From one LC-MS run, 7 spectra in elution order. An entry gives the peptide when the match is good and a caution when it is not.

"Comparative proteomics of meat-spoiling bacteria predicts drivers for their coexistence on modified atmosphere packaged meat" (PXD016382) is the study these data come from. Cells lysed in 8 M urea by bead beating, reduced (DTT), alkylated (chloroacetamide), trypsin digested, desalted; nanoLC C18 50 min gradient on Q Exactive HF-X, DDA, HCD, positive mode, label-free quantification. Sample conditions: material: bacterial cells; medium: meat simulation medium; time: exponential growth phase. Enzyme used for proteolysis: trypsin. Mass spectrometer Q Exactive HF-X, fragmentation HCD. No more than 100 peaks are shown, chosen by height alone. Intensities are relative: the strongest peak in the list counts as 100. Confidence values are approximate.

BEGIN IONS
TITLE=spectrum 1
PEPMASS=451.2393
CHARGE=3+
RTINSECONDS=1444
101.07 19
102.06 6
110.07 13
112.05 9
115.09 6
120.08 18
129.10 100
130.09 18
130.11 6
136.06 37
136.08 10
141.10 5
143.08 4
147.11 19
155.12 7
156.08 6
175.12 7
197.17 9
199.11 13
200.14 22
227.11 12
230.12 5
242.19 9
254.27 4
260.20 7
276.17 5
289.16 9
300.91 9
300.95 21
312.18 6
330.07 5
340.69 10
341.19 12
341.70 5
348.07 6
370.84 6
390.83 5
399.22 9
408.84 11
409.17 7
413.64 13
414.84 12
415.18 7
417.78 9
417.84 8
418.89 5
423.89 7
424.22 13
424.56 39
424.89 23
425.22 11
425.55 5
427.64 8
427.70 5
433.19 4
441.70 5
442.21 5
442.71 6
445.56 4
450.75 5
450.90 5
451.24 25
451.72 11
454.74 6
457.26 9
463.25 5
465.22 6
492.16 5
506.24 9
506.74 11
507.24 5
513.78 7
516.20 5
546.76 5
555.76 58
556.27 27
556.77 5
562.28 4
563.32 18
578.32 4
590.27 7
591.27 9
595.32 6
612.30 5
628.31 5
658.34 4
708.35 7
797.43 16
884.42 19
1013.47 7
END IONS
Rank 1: KIPESSDEKYR
Probability: 0.95
Elemental formula: C58H94N16O21
Calculated monoisotopic mass: 1350.6779 Da
Precursor mass error: +13.4 ppm
Protein: Amino acid biosynthesis protein (KII88_07780, A0AB35G0N8)
Organism: Leuconostoc gelidum
Peaks accounted for:
175.12 y1
595.32 y4
884.42 y7
442.71 y7^2
1013.47 y8
555.76 y9^2
612.30 y10^2
242.19 b2
289.16 y4-18^2
546.76 y9-18^2
445.56 precursor-17^3
102.06 E immonium
136.08 Y immonium
556.27 y9^2 M+1
556.77 y9^2 M+2

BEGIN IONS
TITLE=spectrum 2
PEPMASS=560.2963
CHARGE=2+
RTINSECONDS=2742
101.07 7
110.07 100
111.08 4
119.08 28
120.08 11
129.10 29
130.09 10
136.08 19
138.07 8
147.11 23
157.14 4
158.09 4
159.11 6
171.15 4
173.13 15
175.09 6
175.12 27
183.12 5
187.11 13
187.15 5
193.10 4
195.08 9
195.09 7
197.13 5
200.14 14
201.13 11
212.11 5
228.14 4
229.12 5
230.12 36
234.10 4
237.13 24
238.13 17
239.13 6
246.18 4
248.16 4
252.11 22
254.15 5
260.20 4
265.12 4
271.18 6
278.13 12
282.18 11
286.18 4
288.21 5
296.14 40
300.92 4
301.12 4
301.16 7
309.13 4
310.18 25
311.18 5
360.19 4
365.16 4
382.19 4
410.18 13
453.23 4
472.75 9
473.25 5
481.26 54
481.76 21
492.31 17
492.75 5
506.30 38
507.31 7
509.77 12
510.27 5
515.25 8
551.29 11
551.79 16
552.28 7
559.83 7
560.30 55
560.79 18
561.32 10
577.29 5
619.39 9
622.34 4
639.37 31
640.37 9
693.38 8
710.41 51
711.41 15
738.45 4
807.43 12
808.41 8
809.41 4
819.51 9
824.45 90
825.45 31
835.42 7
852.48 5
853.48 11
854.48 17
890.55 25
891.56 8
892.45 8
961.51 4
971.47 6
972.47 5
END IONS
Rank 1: no reliable match

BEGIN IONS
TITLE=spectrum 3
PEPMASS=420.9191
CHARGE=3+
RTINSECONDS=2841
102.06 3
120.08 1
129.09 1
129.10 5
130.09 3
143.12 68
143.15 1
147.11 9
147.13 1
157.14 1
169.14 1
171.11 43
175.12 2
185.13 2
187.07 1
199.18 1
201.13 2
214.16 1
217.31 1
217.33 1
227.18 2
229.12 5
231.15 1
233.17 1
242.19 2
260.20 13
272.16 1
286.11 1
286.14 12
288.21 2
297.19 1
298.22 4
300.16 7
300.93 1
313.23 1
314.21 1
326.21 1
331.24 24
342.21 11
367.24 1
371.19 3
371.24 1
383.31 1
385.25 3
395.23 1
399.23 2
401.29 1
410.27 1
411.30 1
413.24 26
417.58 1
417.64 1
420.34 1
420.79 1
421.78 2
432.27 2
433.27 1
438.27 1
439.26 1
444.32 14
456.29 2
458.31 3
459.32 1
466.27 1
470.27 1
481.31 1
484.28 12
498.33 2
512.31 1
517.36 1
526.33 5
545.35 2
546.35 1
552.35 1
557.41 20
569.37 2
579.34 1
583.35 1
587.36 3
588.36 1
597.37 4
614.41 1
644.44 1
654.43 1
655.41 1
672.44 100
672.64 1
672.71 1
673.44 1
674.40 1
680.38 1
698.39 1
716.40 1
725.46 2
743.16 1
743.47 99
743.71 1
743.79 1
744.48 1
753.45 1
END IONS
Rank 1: KVGFIEEGILR
Probability: 0.75
Runners-up: something else (0.25)
Peaks accounted for:
175.12 y1
288.21 y2
401.29 y3
458.31 y4
587.36 y5
716.40 y6
432.27 b4
545.35 b5
674.40 b6
698.39 y6-18
517.36 a5
102.06 E immonium
120.08 F immonium
433.27 b4 M+1
459.32 y4 M+1
546.35 b5 M+1
588.36 y5 M+1
Another precursor seems to contribute: VADLIALK (2+, m/z 421.78): y1 147.11, b2 171.11, y2 260.20, b3 286.14, y3 331.24, b4 399.23, y4 444.32, b5 512.31, y5 557.41, b6 583.35, y6 672.44, y7 743.47

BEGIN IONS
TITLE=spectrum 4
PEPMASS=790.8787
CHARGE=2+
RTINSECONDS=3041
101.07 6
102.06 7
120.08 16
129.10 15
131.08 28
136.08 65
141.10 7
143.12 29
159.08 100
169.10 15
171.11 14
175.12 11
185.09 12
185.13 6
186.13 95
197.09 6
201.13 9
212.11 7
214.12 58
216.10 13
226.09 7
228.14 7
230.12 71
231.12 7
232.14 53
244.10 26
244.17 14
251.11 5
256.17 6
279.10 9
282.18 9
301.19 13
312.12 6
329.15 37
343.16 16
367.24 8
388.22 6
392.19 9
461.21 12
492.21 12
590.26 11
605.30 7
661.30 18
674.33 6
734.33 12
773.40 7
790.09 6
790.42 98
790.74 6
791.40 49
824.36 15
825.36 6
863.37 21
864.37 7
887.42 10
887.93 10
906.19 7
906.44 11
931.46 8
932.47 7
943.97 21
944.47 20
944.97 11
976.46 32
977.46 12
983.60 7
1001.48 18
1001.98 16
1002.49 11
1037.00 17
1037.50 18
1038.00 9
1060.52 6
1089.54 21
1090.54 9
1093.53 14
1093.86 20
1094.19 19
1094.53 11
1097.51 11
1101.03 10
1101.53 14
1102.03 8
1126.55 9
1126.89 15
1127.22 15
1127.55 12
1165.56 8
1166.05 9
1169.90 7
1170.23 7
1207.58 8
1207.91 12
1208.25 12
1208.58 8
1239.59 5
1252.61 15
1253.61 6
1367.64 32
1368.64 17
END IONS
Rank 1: none found

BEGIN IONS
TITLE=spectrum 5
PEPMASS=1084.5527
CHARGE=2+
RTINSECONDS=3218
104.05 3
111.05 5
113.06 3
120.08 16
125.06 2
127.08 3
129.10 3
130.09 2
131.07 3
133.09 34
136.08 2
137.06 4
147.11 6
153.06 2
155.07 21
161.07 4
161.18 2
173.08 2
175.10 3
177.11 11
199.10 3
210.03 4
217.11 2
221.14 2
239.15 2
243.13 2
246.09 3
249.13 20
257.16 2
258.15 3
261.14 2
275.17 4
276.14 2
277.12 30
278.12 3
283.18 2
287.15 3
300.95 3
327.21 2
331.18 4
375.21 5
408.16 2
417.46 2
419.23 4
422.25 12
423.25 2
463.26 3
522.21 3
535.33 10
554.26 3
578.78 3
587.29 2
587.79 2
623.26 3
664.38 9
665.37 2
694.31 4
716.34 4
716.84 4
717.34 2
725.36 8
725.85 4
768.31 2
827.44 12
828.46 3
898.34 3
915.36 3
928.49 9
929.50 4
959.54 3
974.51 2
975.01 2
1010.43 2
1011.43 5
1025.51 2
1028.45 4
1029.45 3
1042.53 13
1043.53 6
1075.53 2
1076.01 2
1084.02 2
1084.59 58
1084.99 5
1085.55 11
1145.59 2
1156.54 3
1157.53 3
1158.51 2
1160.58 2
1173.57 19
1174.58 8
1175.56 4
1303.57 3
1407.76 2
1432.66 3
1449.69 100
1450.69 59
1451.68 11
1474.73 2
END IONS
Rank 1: not identified

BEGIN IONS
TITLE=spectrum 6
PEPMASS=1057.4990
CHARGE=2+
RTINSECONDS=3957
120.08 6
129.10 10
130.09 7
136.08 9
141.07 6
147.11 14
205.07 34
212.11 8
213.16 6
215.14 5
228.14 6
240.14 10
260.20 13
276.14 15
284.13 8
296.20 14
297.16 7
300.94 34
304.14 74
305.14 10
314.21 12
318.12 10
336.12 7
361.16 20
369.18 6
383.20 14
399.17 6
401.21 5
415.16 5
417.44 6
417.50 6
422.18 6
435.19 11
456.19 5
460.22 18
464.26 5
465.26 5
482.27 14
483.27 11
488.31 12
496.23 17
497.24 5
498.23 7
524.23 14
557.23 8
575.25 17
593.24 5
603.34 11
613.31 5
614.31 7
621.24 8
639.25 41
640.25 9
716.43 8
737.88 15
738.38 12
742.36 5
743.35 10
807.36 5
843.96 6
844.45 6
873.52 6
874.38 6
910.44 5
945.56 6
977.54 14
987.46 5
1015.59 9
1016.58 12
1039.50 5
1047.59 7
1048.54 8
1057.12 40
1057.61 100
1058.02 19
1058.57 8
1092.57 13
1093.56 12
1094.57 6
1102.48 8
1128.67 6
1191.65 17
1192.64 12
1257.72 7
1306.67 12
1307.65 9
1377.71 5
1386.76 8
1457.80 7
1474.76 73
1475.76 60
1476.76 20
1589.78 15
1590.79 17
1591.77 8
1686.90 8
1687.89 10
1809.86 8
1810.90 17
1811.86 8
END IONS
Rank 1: no peptide assigned

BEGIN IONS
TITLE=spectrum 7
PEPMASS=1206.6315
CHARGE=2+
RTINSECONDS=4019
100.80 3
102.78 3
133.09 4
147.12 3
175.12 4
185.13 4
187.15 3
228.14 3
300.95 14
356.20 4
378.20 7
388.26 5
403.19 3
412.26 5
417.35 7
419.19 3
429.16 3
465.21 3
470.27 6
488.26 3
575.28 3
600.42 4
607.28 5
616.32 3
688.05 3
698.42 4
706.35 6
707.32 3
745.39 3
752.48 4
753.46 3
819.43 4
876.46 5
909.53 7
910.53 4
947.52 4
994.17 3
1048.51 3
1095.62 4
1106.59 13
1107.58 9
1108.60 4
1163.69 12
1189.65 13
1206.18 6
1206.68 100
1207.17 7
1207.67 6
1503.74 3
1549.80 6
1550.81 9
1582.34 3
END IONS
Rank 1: not identified